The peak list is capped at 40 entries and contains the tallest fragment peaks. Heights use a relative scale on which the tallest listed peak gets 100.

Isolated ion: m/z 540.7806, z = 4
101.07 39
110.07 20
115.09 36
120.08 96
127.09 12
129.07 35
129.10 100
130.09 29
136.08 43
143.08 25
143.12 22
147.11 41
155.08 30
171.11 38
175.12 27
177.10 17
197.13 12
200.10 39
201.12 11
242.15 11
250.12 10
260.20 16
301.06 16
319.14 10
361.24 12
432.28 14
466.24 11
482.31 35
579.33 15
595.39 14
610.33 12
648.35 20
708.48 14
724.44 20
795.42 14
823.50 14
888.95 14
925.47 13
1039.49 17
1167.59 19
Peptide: LGAAAGFNYKKEDFSEATLK (secure)
Modified residues: none
Precursor mass error: +1.6 ppm
Matched intensity: 70%
Source protein: Quinone oxidoreductase PIG3 (TP53I3, Q53FA7)
Neutral mass: 2159.093 Da
Residues whose order the peaks leave open: L1-G2, G6-K10, E12-D13, S15-E16
Peaks accounted for:
  101.07 internal GA-28
  115.09 internal AA-28
  120.08 Imm-F
  129.07 internal GA
  129.10 y(1)-18
  130.09 y(1)-17
  136.08 Imm-Y
  143.08 internal AA
  143.12 a(2)
  147.11 y(1)
  171.11 b(2)
  200.10 internal GAA
  242.15 b(3)
  260.20 y(2)
  319.14 internal GFN
  361.24 y(3)
  432.28 y(4)
  648.35 y(6)
  795.42 y(7)
  888.95 y(15)^2
  1039.49 y(9)
  1167.59 y(10)

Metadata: The biological material was derived from Homo sapiens. The sample: material: primary fibroblasts; treatment: interleukin 1-beta; extract: cytoplasmic fraction; method: Q Exactive, data-dependent, label-free. Cleavage enzyme: trypsin. Fragmentation method: HCD.